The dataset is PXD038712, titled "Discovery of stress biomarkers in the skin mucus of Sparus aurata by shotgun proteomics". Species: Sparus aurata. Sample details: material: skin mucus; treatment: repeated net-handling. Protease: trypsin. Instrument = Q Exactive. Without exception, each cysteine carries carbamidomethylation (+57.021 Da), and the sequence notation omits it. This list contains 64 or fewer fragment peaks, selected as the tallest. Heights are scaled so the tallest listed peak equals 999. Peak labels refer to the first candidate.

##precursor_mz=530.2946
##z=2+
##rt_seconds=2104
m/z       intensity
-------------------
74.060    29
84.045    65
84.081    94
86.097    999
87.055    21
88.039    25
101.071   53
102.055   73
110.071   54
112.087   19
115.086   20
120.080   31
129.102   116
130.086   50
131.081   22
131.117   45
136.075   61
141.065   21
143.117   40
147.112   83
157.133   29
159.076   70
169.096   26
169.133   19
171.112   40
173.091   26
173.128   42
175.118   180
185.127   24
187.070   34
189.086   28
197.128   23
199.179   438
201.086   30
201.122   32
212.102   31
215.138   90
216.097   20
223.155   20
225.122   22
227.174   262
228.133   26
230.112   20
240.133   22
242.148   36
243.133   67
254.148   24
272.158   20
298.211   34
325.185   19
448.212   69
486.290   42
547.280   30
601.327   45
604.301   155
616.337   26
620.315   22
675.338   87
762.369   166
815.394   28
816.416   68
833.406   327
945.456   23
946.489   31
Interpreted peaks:
m/z 175.118: y1 +R
m/z 448.212: y4 +SAD
m/z 547.280: y5 +V
m/z 604.301: y6 +G
m/z 675.338: y7 +A
m/z 762.369: y8 +S
m/z 833.406: y9 +A
m/z 946.489: y10 +L
m/z 227.174: b2 +LL
m/z 298.211: b3 +A
m/z 815.394: y9-H2O
m/z 199.179: a2
m/z 131.081: internal-AS-CO
m/z 141.065: internal-AS-H2O
m/z 157.133: internal-LA-CO
m/z 159.076: internal-AS
m/z 185.127: internal-LA
m/z 187.070: internal-AD
m/z 212.102: internal-ASA-H2O
m/z 216.097: internal-SAG
m/z 228.133: internal-AGV
m/z 230.112: internal-ASA
m/z 254.148: internal-LAS-H2O
m/z 272.158: internal-LAS
m/z 86.097: imm(L/I)
m/z 88.039: imm(D)
m/z 112.087: imm(R-NH3)
Rank 1: LLASAGVSADR (0.99)
Formula: C44H78N14O16
Monoisotopic mass: 1058.5720 Da
Mass error: +2.5 ppm
Backbone bonds with an ion: 8 of 10
Protein match: Isoamyl acetate-hydrolyzing esterase 1 homolog (IAH1, A0A671YQR7)
Location: 113-123
Protein's organism: Sparus aurata
Residues the ladder does not order: S8-D10